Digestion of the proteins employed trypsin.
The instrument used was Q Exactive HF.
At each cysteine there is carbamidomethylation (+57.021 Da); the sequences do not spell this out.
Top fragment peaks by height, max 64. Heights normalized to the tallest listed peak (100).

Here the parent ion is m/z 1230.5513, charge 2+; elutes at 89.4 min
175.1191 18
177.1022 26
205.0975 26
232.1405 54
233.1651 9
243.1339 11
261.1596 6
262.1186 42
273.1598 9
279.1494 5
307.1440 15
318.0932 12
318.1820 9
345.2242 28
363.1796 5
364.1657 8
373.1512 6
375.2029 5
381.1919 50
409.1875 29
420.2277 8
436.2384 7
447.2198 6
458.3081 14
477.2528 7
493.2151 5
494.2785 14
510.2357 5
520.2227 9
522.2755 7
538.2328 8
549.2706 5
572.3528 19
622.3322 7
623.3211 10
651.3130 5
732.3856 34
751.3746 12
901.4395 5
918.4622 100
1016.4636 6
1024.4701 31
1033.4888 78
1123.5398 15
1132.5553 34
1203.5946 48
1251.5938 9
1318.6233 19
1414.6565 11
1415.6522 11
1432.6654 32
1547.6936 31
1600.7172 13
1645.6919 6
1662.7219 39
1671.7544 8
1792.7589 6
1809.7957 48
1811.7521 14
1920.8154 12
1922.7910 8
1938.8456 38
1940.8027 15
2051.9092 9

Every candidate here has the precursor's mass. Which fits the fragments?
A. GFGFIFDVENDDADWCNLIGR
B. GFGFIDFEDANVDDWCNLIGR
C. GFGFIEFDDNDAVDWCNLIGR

C, namely GFGFIEFDDNDAVDWCNLIGR. Matched ions (b and y): 14 for A, 16 for B and 22 for C.

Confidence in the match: 99%
Peak annotations:
  175.1191 y1
  177.1022 a2
  205.0975 b2
  232.1405 y2
  233.1651 internal-FI-28
  243.1339 internal-IE
  261.1596 internal-FI
  262.1186 b3
  318.1820 internal-GFI
  345.2242 y3
  381.1919 a4
  409.1875 b4
  458.3081 y4
  494.2785 a5
  522.2755 b5
  572.3528 y5
  623.3211 a6
  651.3130 b6
  732.3856 y6
  901.4395 y7-17
  918.4622 y7
  1016.4636 y8-17
  1033.4888 y8
  1132.5553 y9
  1203.5946 y10
  1318.6233 y11
  1414.6565 y12-18
  1415.6522 y12-18 13C
  1432.6654 y12
  1547.6936 y13
  1645.6919 y14-17
  1662.7219 y14
  1792.7589 y15-17
  1809.7957 y15
  1920.8154 y16-18
  1938.8456 y16
  2051.9092 y17
Probably mixed in: SDDVTVDAGLAAKEADELFAAGEYQVGTDESVFNR, 3+, precursor 1230.57. Ions: b3 318.0932, y5 622.3322, y6 751.3746, y9 1024.4701, y10 1123.5398, y11 1251.5938, y14 1600.7172, y15 1671.7544